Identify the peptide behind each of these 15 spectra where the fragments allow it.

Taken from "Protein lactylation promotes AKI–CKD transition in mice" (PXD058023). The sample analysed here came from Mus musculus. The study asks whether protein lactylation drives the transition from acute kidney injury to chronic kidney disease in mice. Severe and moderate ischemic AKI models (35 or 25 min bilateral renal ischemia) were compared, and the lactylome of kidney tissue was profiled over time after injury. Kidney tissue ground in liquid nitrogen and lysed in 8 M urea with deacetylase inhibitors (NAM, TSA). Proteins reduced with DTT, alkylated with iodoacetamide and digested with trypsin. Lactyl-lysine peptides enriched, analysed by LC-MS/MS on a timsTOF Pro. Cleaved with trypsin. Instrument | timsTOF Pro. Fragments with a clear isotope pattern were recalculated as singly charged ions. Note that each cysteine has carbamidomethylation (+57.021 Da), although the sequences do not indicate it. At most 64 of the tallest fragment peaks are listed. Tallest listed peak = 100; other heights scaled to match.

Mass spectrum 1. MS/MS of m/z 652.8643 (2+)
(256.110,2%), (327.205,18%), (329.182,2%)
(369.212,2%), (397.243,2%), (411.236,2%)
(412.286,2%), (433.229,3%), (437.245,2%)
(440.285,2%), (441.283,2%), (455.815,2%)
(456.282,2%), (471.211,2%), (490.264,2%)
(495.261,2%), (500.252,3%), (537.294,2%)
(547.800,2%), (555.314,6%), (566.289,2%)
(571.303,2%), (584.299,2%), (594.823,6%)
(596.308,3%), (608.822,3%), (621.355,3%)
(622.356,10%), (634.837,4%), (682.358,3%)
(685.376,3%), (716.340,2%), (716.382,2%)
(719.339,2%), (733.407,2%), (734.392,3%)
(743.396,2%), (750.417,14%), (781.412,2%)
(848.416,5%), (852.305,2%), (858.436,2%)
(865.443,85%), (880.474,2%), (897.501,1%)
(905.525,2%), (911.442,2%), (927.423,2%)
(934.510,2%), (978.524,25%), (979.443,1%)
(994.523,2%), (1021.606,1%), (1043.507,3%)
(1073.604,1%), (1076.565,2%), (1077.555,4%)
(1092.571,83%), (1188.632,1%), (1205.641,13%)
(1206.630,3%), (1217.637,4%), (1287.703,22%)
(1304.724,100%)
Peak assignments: 327.205 is b(3), 329.182 is int. K[+86.0368]N, 433.229 is y(6)^2, 440.285 is b(4), 537.294 is b(5)-18, 555.314 is b(5), 571.303 is b(9)-17^2, 594.823 is y(9)-17^2, 622.356 is y(4), 750.417 is y(5), 848.416 is y(6)-17, 865.443 is y(6), 880.474 is b(7)-17, 897.501 is b(7), 978.524 is y(7), 994.523 is b(8)-17, 1092.571 is y(8), 1188.632 is y(9)-17, 1205.641 is y(9), 1304.724 is precursor
Peptide: VLNIDQK[+86.0368]NFK, 0.90
Calculated mass: 1303.7136 Da | Source protein: Protein archease (Zbtb8os, Q505B7) | Residues: 113-122 | Taxon: Mus musculus

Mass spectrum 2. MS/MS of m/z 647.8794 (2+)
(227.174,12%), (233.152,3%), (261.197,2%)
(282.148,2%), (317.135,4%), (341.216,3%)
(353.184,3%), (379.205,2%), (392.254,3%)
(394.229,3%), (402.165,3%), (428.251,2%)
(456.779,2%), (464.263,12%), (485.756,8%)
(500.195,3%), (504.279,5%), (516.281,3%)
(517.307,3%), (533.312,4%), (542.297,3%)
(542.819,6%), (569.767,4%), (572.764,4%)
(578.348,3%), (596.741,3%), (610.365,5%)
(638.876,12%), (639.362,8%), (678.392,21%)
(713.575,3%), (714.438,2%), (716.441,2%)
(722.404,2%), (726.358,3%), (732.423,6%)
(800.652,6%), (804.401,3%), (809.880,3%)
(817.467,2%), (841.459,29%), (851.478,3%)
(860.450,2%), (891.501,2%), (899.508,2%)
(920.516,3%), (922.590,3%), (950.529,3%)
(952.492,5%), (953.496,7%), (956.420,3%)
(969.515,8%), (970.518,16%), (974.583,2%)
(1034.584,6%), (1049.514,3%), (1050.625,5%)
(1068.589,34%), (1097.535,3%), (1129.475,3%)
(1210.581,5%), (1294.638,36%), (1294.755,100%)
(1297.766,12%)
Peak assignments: 227.174 is b(2), 341.216 is int. LVQ, 464.263 is y(4), 504.279 is int. LVQY, 638.876 is precursor-18^2, 639.362 is precursor-17^2, 678.392 is y(5), 841.459 is y(6), 952.492 is y(7)-17, 969.515 is y(7), 1068.589 is y(8), 1294.755 is precursor
Peptide: LLVQYK[+86.0368]AAFR, 0.90
Calculated mass: 1293.7445 Da | Source protein: Vacuolar protein sorting-associated protein 28 homolog (Vps28, Q9D1C8) | Residues: 73-82 | Taxon: Mus musculus

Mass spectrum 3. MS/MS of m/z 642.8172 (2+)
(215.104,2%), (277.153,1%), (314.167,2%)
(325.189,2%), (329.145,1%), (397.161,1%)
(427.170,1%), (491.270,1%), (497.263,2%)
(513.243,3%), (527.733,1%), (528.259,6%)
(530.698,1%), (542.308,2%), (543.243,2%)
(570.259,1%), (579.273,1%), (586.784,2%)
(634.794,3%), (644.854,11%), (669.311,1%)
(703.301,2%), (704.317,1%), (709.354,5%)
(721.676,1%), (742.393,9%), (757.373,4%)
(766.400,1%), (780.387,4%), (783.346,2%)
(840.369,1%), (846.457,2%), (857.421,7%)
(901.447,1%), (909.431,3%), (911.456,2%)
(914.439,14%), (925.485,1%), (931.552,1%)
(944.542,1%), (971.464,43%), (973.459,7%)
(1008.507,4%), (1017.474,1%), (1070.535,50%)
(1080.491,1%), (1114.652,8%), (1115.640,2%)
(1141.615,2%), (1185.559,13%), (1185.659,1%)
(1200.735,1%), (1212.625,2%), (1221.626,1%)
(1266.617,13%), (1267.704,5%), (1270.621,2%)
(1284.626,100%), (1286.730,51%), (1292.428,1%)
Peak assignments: 215.104 is b(2), 314.167 is b(3), 329.145 is int. DVGG, 528.259 is y(4), 543.243 is b(6), 742.393 is y(5), 757.373 is b(7), 857.421 is y(6), 914.439 is y(7), 971.464 is y(8), 1070.535 is y(9), 1185.559 is y(10), 1284.626 is precursor
Peptide: VDVGGDK[+86.0368]CVHL, 0.90
Calculated mass: 1283.6180 Da | Source protein: Cystatin-B (Cstb, Q62426) | Residues: 57-67 | Taxon: Mus musculus

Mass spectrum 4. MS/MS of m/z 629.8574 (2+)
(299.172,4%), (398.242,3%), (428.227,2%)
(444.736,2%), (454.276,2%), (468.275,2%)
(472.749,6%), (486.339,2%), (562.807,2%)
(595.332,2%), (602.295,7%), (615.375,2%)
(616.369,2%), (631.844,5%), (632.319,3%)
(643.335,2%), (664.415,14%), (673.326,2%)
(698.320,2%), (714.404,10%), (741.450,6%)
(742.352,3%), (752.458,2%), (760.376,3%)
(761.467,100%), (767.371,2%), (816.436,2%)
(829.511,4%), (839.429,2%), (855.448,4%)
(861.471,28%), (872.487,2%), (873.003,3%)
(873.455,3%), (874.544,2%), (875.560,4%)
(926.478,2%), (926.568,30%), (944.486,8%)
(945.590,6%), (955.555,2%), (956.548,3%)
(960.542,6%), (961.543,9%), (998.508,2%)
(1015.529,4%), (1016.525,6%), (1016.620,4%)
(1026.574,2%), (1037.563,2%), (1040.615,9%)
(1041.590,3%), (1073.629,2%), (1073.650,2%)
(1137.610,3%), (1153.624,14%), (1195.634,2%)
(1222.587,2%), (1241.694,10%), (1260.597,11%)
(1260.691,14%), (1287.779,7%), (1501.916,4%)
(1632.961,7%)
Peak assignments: 486.339 is y(4), 615.375 is y(5), 829.511 is y(6), 926.568 is y(7), 1040.615 is y(8)
Peptide: AFNPK[+86.0368]EVLVR, 0.40; alternatively other, 0.60

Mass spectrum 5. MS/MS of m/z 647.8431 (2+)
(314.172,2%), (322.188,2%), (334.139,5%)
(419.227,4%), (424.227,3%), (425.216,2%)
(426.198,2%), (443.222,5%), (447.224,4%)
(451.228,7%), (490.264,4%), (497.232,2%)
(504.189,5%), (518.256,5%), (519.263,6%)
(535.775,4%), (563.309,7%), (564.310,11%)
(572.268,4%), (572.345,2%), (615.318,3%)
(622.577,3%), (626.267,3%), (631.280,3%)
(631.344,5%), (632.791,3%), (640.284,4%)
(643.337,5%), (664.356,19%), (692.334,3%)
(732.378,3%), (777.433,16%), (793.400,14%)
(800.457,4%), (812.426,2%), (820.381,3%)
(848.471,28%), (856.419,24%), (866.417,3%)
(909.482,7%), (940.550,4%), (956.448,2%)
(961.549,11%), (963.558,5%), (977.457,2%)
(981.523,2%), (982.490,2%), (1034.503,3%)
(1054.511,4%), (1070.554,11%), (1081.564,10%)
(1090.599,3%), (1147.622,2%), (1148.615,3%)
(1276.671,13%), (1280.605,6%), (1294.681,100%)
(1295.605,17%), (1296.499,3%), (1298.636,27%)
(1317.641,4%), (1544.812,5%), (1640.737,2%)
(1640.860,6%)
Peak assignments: 314.172 is int. ELA, 334.139 is b(3), 419.227 is a(4), 447.224 is b(4), 490.264 is a(5), 518.256 is b(5), 563.309 is y(4), 631.344 is b(6), 664.356 is y(5), 777.433 is y(6), 848.471 is y(7), 961.549 is y(8), 1090.599 is y(9), 1147.622 is y(10), 1294.681 is precursor
Peptide: FGELALTK[+72.0211]ESK, 0.75; alternatively FGELALTKESK[+72.0211], 0.10
The doubt is over which residue is modified.
Source protein: Trifunctional enzyme subunit alpha, mitochondrial (Hadha, Q8BMS1) | Residues: 327-337 | Taxon: Mus musculus

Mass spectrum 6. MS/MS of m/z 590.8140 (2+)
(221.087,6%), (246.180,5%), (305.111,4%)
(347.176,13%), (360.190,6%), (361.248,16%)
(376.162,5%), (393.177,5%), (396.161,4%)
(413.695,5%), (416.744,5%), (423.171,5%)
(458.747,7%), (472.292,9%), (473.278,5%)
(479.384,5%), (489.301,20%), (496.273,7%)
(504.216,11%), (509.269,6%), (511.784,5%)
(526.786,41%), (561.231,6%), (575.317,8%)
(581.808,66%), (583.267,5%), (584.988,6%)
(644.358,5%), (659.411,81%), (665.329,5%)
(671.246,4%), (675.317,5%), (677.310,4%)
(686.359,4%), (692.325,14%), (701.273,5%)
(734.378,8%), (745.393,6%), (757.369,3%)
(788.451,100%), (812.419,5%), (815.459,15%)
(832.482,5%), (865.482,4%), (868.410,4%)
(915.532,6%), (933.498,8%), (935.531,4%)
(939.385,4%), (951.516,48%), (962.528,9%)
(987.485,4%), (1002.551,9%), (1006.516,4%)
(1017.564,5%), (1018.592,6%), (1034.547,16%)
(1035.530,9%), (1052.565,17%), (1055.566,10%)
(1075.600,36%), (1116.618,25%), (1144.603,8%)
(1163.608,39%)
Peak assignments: 361.248 is y(2), 393.177 is b(4), 489.301 is y(3), 504.216 is b(5)-18, 526.786 is y(8)^2, 561.231 is b(6)-18, 581.808 is precursor-18^2, 659.411 is y(5), 692.325 is b(7), 788.451 is y(6), 933.498 is y(7)-18, 951.516 is y(7), 1034.547 is y(8)-18, 1035.530 is y(8)-17, 1052.565 is y(8)
Peptide: GATYEGIQK[+86.0368]K, 0.75; alternatively GATYEGIQKK[+86.0368], 0.15
The doubt is over which residue is modified.

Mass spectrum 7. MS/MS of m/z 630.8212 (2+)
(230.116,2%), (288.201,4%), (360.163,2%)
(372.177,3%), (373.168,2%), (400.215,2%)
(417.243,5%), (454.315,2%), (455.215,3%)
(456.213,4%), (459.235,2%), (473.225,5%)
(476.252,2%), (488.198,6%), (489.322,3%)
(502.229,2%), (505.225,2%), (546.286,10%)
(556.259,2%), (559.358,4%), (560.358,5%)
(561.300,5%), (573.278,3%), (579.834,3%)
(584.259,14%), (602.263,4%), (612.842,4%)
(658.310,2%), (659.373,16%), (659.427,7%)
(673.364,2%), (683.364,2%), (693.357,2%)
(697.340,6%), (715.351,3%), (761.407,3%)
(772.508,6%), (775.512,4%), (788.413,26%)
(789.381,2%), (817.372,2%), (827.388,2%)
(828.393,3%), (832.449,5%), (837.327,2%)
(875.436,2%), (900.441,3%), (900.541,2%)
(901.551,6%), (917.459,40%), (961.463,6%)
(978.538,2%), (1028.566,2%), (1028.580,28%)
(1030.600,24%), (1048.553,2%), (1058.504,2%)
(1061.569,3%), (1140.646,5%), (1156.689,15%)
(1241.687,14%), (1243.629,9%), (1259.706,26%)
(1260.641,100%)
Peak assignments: 288.201 is y(2), 372.177 is int. EEL, 400.215 is y(3)-17, 417.243 is y(3), 455.215 is b(3)-18, 459.235 is y(7)^2, 473.225 is b(3), 546.286 is y(4), 584.259 is b(4)-18, 602.263 is b(4), 659.373 is y(5), 697.340 is b(5)-18, 715.351 is b(5), 788.413 is y(6), 900.441 is y(7)-17, 917.459 is y(7)
Peptide: EK[+86.0368]EELEEIR, 0.90
Calculated mass: 1259.6245 Da | Source protein: RNA-binding protein 25 (Rbm25, B2RY56) | Residues: 534-542 | Taxon: Mus musculus

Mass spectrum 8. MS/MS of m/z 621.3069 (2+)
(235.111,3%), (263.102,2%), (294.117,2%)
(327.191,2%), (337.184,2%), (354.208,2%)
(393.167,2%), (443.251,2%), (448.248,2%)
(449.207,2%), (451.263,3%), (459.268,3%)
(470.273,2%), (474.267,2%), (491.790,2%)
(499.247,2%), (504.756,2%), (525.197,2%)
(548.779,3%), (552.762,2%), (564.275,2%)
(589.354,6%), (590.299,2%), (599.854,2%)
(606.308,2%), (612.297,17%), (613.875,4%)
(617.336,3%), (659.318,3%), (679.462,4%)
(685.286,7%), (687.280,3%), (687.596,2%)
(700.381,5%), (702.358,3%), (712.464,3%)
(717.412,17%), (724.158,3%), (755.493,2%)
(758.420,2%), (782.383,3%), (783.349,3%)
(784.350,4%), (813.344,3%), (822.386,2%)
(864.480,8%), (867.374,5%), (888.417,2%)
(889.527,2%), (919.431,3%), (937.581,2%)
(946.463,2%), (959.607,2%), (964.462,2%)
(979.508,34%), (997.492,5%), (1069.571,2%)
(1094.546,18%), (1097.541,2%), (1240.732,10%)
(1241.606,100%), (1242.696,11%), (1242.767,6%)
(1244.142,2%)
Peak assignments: 263.102 is b(2), 443.251 is int. K[+86.0368]DL, 525.197 is b(4), 589.354 is y(4), 612.297 is precursor-18^2, 700.381 is y(5)-17, 717.412 is y(5), 864.480 is y(6), 979.508 is y(7), 1241.606 is precursor
Peptide: FDDFQK[+86.0368]DLK, 0.70; alternatively FDDFQKDLK[+86.0368], 0.20
The doubt is over which residue is modified.
Source protein: Spectrin alpha chain, non-erythrocytic 1 (Sptan1, P16546) | Residues: 1133-1141 | Taxon: Mus musculus

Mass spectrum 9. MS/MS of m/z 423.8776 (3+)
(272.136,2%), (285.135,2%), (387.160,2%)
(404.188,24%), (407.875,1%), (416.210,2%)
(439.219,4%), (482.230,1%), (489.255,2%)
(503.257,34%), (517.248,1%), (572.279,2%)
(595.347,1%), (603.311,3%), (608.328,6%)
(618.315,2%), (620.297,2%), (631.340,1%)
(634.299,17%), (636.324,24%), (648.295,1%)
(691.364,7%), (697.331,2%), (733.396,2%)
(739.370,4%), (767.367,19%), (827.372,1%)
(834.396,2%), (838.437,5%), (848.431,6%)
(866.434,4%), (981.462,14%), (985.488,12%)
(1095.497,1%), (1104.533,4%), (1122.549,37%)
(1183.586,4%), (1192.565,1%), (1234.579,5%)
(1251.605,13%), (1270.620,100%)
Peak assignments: 272.136 is y(2)-17, 285.135 is b(2), 387.160 is y(3)-17, 404.188 is y(3), 416.210 is y(6)-17^2, 482.230 is b(7)-18^2, 489.255 is int. HHK[+86.0368], 503.257 is y(4), 608.328 is a(4), 618.315 is b(4)-18, 620.297 is int. HHK[+86.0368]M, 634.299 is y(5), 636.324 is b(4), 739.370 is a(5), 767.367 is b(5), 838.437 is a(6), 848.431 is y(6), 866.434 is b(6), 981.462 is b(7), 985.488 is y(7), 1095.497 is b(8), 1104.533 is y(8)-18, 1122.549 is y(8)
Peptide: FHHK[+86.0368]MVDNR, 0.90
Calculated mass: 1268.6084 Da | Source protein: Serpin H1 (Serpinh1, P19324) | Residues: 213-221 | Taxon: Mus musculus

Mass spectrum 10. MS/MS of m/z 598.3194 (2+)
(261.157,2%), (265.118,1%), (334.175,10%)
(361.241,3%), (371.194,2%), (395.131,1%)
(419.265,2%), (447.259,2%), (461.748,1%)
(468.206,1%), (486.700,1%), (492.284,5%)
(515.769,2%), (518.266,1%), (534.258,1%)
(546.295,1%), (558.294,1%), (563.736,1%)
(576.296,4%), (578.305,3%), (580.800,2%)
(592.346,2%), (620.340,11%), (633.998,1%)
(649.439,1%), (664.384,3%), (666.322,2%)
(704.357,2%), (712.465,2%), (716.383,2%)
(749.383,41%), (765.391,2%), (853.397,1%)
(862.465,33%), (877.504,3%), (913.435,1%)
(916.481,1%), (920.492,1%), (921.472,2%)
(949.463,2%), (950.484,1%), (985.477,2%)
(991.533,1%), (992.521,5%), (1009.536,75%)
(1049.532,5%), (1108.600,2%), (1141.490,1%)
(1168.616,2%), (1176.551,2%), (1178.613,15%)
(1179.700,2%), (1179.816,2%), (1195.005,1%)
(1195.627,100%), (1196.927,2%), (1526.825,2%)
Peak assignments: 261.157 is int. FL, 334.175 is b(3), 361.241 is y(2), 419.265 is a(4), 447.259 is b(4), 492.284 is y(3), 546.295 is y(8)-17^2, 558.294 is b(5)-18, 576.296 is b(5), 620.340 is y(4), 704.357 is b(6), 749.383 is y(5), 862.465 is y(6), 991.533 is y(7)-18, 992.521 is y(7)-17, 1009.536 is y(7), 1049.532 is b(8), 1108.600 is y(8), 1195.627 is precursor
Peptide: SVFLEQMK[+86.0368]K, 0.90
Calculated mass: 1194.6318 Da | Source protein: eIF5-mimic protein 2 (Bzw1, Q9CQC6) | Residues: 391-399 | Taxon: Mus musculus

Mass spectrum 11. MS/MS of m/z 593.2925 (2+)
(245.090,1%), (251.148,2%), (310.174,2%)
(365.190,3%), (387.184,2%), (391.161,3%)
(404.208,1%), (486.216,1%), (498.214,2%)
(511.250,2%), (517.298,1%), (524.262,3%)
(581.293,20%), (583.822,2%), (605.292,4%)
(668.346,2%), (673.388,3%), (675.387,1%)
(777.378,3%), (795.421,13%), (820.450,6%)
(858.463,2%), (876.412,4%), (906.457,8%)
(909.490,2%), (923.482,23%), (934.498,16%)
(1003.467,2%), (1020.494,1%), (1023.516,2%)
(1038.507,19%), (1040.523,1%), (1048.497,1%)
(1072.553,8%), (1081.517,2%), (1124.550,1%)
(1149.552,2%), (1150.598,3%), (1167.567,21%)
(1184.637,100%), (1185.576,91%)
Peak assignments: 245.090 is b(2)-18, 310.174 is y(2), 387.184 is int. K[+86.0368]GD, 391.161 is b(3), 511.250 is y(8)-17^2, 524.262 is y(4), 581.293 is y(5), 605.292 is b(4), 795.421 is y(6), 876.412 is b(7), 906.457 is y(7)-17, 923.482 is y(7), 1020.494 is y(8)-18, 1038.507 is y(8), 1185.576 is precursor
Peptide: FDQK[+86.0368]GDVYK, 0.90
Calculated mass: 1184.5714 Da | Source protein: Lipoamide acyltransferase component of branched-chain alpha-keto acid dehydrogenase complex, mitochondrial (Dbt, P53395) | Residues: 432-440 | Taxon: Mus musculus

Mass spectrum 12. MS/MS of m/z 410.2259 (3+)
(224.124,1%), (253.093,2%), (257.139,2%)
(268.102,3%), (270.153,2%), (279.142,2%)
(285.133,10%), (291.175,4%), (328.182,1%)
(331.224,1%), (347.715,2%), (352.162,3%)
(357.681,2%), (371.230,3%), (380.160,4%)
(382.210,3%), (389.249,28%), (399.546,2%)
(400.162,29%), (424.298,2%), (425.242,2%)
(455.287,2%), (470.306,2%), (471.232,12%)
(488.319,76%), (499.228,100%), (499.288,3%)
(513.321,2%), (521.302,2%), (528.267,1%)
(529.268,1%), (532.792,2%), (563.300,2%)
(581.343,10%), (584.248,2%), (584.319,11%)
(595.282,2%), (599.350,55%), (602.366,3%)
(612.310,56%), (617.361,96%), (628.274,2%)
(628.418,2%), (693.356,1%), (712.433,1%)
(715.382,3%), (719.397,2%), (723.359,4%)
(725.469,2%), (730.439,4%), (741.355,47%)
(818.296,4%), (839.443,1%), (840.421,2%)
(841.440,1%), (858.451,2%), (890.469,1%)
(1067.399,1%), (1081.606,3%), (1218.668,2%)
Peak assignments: 253.093 is int. HD, 257.139 is a(2), 285.133 is b(2), 352.162 is int. HDV, 389.249 is y(2), 400.162 is b(3), 470.306 is y(3)-18, 471.232 is a(4), 488.319 is y(3), 499.228 is b(4), 532.792 is y(8)-17^2, 584.319 is a(5), 599.350 is y(4)-18, 612.310 is b(5), 617.361 is y(4), 712.433 is y(5)-18, 730.439 is y(5), 741.355 is b(6), 840.421 is b(7), 1081.606 is y(8)
Peptide: FHDVLEVK[+86.0368]R, 0.90
Calculated mass: 1227.6612 Da | Source protein: Inward rectifier potassium channel 16 (Kcnj16, Q9Z307) | Residues: 310-318 | Taxon: Mus musculus

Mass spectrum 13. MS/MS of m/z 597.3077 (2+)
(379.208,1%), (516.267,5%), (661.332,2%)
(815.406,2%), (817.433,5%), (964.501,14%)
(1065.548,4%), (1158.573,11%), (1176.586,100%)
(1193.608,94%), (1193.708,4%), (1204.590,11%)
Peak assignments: 379.208 is y(3), 516.267 is y(4), 815.406 is b(6), 817.433 is y(6), 964.501 is y(7), 1065.548 is y(8), 1193.608 is precursor
Peptide: QTFK[+86.0368]SHFGR, 0.40; alternatively other, 0.60

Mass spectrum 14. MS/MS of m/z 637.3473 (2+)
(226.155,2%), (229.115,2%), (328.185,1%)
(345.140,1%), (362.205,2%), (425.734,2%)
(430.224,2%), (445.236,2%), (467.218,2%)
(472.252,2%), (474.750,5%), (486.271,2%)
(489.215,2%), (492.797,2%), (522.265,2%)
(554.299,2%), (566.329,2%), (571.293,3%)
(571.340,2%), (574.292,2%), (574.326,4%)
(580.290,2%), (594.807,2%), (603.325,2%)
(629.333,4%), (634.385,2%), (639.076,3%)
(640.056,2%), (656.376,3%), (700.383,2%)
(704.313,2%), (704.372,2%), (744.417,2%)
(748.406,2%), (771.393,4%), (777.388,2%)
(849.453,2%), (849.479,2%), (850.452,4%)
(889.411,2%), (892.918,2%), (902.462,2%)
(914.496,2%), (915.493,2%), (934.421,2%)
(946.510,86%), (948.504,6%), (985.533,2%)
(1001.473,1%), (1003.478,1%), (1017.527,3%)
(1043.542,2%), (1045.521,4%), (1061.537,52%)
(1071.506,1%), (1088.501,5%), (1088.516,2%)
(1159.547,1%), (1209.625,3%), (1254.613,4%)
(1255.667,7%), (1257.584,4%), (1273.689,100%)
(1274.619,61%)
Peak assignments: 328.185 is b(3), 522.265 is y(8)-18^2, 574.326 is y(4), 704.372 is y(5)-17, 849.453 is y(6), 914.496 is b(7), 946.510 is y(7), 985.533 is b(8), 1061.537 is y(8), 1273.689 is precursor
Peptide: VLDPQFK[+86.0368]ANR, 0.90
Calculated mass: 1272.6826 Da | Source protein: Polypeptide N-acetylgalactosaminyltransferase 11 (Galnt11, Q921L8) | Residues: 66-75 | Taxon: Mus musculus

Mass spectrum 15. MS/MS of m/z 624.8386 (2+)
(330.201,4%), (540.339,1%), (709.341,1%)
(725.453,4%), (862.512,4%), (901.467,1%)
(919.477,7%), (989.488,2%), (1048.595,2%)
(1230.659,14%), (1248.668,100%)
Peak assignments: -
Peptide: no reliable match